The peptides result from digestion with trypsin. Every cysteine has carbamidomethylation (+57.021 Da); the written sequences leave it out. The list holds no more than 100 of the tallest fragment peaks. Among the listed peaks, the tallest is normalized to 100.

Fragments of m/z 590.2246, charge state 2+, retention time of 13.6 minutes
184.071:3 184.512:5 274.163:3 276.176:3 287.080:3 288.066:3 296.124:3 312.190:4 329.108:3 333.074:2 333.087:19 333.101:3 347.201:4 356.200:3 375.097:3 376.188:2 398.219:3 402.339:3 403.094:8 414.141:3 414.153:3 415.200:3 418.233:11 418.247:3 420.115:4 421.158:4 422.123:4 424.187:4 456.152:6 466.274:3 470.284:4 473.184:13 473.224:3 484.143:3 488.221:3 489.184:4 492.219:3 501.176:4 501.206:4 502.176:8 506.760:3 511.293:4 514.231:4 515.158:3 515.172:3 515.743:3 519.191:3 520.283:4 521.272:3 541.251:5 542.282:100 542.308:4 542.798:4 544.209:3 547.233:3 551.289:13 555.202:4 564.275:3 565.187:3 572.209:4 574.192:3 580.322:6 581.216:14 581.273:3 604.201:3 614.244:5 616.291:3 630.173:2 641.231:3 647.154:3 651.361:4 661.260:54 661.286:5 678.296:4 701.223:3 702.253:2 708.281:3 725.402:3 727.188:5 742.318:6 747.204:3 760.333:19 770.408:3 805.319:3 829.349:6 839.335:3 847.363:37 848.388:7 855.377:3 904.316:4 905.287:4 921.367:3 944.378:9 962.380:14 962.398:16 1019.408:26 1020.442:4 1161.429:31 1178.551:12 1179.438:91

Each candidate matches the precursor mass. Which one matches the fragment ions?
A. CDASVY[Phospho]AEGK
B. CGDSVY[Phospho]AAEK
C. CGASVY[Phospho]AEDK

B - CGDSVY[Phospho]AAEK. The counts of b and y ions that match are 1 for A, 10 for B and 2 for C.

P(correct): 99%
Peak labels: 1179.438 parent; 661.260 y5; 847.363 y7; 1019.408 y9; 333.087 b3; 760.333 y6; 581.216 parent-H2O(2+); 962.380 y8; 473.184 y8-NH3(2+); 418.233 y4; 944.378 y8-H2O; 742.318 y6-H2O; 829.349 y7-H2O; 424.187 y7(2+); 501.206 y9-H2O(2+); 501.176 b5-H2O; 420.115 b4; 515.158 internal Y[Phospho]AAE; 414.141 internal VY[Phospho]A; 519.191 b5